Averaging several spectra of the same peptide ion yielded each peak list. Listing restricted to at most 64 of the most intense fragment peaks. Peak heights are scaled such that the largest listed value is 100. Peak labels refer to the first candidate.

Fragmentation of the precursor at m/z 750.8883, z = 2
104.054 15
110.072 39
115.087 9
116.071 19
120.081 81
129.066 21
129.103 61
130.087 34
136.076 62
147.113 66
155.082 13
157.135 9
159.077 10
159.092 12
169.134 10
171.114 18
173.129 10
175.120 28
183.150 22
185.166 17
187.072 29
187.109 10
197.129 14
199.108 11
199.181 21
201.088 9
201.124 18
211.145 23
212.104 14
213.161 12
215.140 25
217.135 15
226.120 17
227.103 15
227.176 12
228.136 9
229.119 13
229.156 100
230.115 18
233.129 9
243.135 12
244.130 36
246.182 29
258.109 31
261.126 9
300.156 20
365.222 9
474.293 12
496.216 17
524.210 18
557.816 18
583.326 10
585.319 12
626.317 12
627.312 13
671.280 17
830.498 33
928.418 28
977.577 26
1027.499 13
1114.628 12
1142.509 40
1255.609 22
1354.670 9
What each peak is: 110.072 immonium H, 120.081 immonium F, 129.066 b2, 129.103 y1-H2O, 130.087 y1-NH3, 147.113 y1, 159.077 TG internal, 185.166 LV-CO internal, 201.088 AE internal, 201.124 DL-CO internal, 213.161 LV internal, 229.119 DL internal, 229.156 y2-NH3, 230.115 a3, 246.182 y2, 258.109 b3, 474.293 y4, 496.216 a5, 524.210 b5, 557.816 y10++, 671.280 b6, 830.498 y8, 928.418 b9, 977.577 y9, 1027.499 b10, 1114.628 y10, 1142.509 b11, 1255.609 b12, 1354.670 b13
Sequence: GAEEHFTGVVDLVK
Confidence: 99%
PTMs: none
Molecular formula: C67H105N17O22
Monoisotopic mass: 1499.7620 Da
Intensity explained: 59%
Protein match: Elongation factor G (fusA, P0A6M8)
Position in protein: 174-187

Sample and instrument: The biological material was derived from Escherichia coli. MS/MS fragmentation: HCD.